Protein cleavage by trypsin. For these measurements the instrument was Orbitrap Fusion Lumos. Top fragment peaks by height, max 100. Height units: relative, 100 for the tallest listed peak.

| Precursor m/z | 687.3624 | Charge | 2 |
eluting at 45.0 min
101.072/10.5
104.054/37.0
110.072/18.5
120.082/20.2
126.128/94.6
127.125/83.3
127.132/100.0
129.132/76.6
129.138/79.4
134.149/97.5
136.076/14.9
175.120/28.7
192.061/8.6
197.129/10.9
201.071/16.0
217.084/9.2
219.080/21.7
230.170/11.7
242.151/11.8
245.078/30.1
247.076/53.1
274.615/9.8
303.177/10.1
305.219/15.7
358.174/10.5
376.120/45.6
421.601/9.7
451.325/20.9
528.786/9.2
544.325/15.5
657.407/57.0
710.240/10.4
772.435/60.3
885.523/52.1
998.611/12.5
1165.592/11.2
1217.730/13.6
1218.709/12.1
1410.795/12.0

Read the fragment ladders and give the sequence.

In neutral form, the 2+ precursor at m/z 687.3624 has a mass of 1372.710 Da.

y series | from C-terminus | start H2O + H+ (19.018):
y1 175.120: +156.102 = R
y2 303.177: +128.057 = Q
y4 544.325: +241.148 = tentatively L/I + Q, order unknown
y5 657.407: +113.082 = L/I
y6 772.435: +115.028 = D
y7 885.523: +113.088 = L/I
y8 998.611: +113.088 = L/I
The last y ion falls 375.11 short of MH+, which corresponds to residues not identified by this step

b series read N-terminus first; origin at a proton (1.007):
b2 247.076: +246.069 = tentatively D + M, order unknown
b3 376.120: +129.044 = E

These steps get as far as [gap 246.069]ELLDL[gap 241.148]QR, leaving the gaps open. L stands for leucine or isoleucine, which have the same mass.

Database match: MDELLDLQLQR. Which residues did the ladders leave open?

246.069 Da is MD, whose residues add up to 246.067.
241.148 Da is QL, whose residues add up to 241.143.
Calculated mass 1372.702 Da; observed 1372.710 Da.

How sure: 99%
Peak annotations: 101.072 is imm Q, 104.054 is imm M, 175.120 is y(1), 219.080 is a(2), 247.076 is b(2), 303.177 is y(2), 376.120 is b(3), 544.325 is y(4), 657.407 is y(5), 772.435 is y(6), 885.523 is y(7), 998.611 is y(8)